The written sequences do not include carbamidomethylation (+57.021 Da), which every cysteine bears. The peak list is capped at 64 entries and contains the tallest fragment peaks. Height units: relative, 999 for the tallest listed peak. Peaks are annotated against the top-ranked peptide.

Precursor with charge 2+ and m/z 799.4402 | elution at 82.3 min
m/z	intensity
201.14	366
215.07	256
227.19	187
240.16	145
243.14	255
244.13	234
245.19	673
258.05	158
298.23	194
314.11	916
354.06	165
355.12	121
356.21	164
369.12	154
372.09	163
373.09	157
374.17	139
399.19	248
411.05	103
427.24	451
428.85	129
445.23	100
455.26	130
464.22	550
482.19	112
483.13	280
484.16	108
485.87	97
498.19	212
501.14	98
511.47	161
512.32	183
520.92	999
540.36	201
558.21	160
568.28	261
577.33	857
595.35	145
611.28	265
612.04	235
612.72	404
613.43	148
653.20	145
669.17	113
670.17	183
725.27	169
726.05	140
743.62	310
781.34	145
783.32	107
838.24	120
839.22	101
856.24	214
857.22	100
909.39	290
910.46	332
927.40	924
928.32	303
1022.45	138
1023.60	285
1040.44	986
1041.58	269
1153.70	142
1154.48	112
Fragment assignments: 245.19: y2 +IL, 445.23: y4 +AE, 558.21: y5 +L, 258.05: b2 +EQ, 372.09: b3 +N, 501.14: b4 +E, 856.24: b7 +EIL, 927.40: b8 +A, 1040.44: b9 +I, 1153.70: b10 +L, 227.19: y2-H2O, 356.21: y3-H2O, 240.16: b2-H2O, 354.06: b3-H2O, 483.13: b4-H2O, 725.27: b6-H2O, 909.39: b8-H2O, 1022.45: b9-H2O, 857.22: b7+i, 928.32: b8+i, 1041.58: b9+i
Peptide matches:
* EQNEEILAILAEIL: 99%
Modifications: none
Formula: C71H120N16O25
Share of listed intensity explained: 35%
Organism: Bacillus subtilis
Measured neutral mass: 1596.866 Da
Order not shown by the fragments: E1-Q2, E5-L7, A11-E12

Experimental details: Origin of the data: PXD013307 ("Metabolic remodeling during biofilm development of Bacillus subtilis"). organism=Bacillus subtilis subsp. subtilis NCIB 3610 = ATCC 6051 = DSM 10. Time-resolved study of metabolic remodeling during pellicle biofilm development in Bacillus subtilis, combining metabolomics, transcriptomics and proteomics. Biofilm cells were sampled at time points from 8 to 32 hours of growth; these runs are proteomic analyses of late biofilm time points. Sample conditions: strain: NCIB 3610; material: pellicle biofilm cells; time: 28 h. Digestion enzyme: trypsin. These are HCD spectra. Fragment m/z values are accurate only to about 0.5.